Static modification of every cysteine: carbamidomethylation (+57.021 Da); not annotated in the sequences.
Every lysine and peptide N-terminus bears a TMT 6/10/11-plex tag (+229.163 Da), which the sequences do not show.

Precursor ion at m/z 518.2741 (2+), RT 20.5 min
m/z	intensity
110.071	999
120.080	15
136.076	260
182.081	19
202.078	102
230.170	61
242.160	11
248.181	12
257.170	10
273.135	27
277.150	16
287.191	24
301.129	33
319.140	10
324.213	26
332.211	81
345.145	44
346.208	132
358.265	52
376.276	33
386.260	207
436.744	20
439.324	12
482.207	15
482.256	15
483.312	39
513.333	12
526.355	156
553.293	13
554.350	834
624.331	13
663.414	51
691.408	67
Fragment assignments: 182.08 -> y1 +Y; 345.15 -> y2 +Y; 482.21 -> y3 +H; 287.19 -> b1 +G; 386.26 -> b2 +V; 483.31 -> b3 +P; 554.35 -> b4 +A; 691.41 -> b5 +H; 346.21 -> b5++; 358.27 -> a2; 526.36 -> a4; 663.41 -> a5; 273.14 -> HY-CO internal; 301.13 -> HY internal; 110.07 -> immonium H; 136.08 -> immonium Y; 230.17 -> intact tag
Sequence: GVPAHYY
Chance of being right: 0.95
Competing matches: none close
Formula: C47[13C]4H71N10[15N]O12
Calculated mass: 1034.5388 Da
Mass error: -5.0 ppm
Bond coverage: 6 of 6
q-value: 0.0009
Observed mass: 1034.534 Da
Cleavage: one end was not made by the enzyme

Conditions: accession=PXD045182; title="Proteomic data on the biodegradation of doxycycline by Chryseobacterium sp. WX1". Sample organism: Chryseobacterium sp. P567. Sample details: strain: WX1; material: cells; time: 24 h; medium: doxycycline degradation medium. Protein digestion was performed with trypsin. The instrument in this experiment was Orbitrap Exploris 480; ions were fragmented by HCD.